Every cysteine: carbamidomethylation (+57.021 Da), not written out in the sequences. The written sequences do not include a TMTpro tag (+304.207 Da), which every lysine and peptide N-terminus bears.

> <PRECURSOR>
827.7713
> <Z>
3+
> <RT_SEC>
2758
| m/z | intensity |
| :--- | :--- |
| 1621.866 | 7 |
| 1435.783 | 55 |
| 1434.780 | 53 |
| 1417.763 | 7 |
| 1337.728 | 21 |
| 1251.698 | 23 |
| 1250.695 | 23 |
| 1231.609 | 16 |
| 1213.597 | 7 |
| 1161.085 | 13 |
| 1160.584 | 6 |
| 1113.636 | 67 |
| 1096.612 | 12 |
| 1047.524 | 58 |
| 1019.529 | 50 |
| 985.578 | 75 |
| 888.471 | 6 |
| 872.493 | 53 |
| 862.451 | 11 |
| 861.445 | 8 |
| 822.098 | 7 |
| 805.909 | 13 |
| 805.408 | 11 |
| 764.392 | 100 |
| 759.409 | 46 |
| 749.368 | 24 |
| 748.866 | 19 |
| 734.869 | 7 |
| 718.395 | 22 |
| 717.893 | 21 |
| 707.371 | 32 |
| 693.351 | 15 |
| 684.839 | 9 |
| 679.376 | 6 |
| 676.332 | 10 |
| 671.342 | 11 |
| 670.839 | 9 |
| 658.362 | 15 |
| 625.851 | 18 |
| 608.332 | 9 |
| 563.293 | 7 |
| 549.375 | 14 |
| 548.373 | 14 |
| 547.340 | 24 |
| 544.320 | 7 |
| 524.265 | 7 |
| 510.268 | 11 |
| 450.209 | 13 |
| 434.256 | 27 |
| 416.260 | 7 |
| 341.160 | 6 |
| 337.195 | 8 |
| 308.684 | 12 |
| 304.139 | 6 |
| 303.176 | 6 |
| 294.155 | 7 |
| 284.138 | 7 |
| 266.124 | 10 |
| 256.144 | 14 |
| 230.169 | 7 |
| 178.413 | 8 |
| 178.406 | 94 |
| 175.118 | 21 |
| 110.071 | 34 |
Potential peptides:
1. ELCGPWPSHQLLTNQLQR, probability 99%
PTMs: only the fixed ones
Formula: C103[13C]7H174N30[15N]2O31S
Calculated monoisotopic mass: 2480.2919 Da
Explained intensity: 78%
Protein match: THO complex subunit 5 (THOC5, Q13769)
Residues: 611-628
Neutral mass: 2480.292 Da
Order not shown by the fragments: none
Assignments: H immonium at 110.071, y1 at 175.118, internal-PW-CO at 256.144, internal-HQ at 266.124, internal-PW at 284.138, y2 at 303.176, internal-GPW at 341.160, y3 at 416.260, b1 at 434.256, internal-PSHQ at 450.209, y4 at 544.320, b2 at 547.340, internal-PSHQL at 563.293, y10²⁺ at 625.851, y5 at 658.362, a3 at 679.376, b9²⁺ at 684.839, b3 at 707.371, y12²⁺ at 717.893, y12²⁺ iso1 at 718.395, b10²⁺ at 748.866, b10²⁺ iso1 at 749.368, y6 at 759.409, b4 at 764.392, b11²⁺ at 805.408, b11²⁺ iso1 at 805.909, precursor-NH3³⁺ at 822.098, b5 at 861.445, y7 at 872.493, y8 at 985.578, a6 at 1019.529, b6 at 1047.524, y9-NH3 at 1096.612, y9 at 1113.636, b8-H2O at 1213.597, b8 at 1231.609, y10 at 1250.695, y10 iso1 at 1251.698, y11 at 1337.728, y12-NH3 at 1417.763, y12 at 1434.780, y12 iso1 at 1435.783

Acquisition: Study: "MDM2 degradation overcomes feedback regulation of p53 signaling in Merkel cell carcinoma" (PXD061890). Source species: Homo sapiens. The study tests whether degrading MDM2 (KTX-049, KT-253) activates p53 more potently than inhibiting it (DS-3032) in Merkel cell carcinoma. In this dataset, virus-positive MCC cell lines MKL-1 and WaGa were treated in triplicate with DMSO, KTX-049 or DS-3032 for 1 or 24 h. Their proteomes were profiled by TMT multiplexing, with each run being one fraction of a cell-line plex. Protease: trypsin. Fragmentation by HCD; spectra measured on Orbitrap Fusion Lumos.